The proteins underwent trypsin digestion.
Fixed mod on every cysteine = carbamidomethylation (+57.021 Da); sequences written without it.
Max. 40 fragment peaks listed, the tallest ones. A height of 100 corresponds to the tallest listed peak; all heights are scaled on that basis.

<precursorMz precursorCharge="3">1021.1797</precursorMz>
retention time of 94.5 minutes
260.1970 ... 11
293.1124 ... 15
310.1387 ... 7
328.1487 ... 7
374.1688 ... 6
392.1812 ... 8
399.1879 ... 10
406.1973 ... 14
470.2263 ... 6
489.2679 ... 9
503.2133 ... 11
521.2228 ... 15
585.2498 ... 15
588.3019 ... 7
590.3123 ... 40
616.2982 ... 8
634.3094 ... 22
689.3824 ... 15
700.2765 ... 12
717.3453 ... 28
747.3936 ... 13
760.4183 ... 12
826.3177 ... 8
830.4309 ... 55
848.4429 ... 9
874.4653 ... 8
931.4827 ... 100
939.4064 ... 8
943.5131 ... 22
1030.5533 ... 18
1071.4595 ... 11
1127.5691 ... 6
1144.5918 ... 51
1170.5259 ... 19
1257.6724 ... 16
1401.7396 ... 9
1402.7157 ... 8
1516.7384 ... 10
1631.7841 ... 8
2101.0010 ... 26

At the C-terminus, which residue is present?
That is lysine (K).

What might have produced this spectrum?
EVYELLTIPTEAADDGSLNVGNAVTNDLK - 99%

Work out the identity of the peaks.
- y2+, 260.1970
- internal-YE, 293.1124
- internal-PTE-H2O, 310.1387
- internal-PTE, 328.1487
- b3-H2O+, 374.1688
- b3+, 392.1812
- internal-PTEA, 399.1879
- internal-YEL, 406.1973
- internal-PTEAA, 470.2263
- y4+, 489.2679
- b4-H2O+, 503.2133
- b4+, 521.2228
- internal-PTEAAD, 585.2498
- y5+, 590.3123
- b5-H2O+, 616.2982
- b5+, 634.3094
- y6+, 689.3824
- b6+, 747.3936
- y7+, 760.4183
- b7-H2O+, 830.4309
- b7+, 848.4429
- y8+, 874.4653
- y9+, 931.4827
- b8-H2O+, 943.5131
- y10+, 1030.5533
- y11-NH3+, 1127.5691
- y11+, 1144.5918
- y12+, 1257.6724
- y14+, 1401.7396
- y15+, 1516.7384
- y16+, 1631.7841
- y21+, 2101.0010

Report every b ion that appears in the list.
b3, b4, b5, b6 and b7.

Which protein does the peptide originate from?
Thioredoxin-like fold domain-containing protein (SMACR_05813, A0A8S8ZGF2), residues 146 to 174.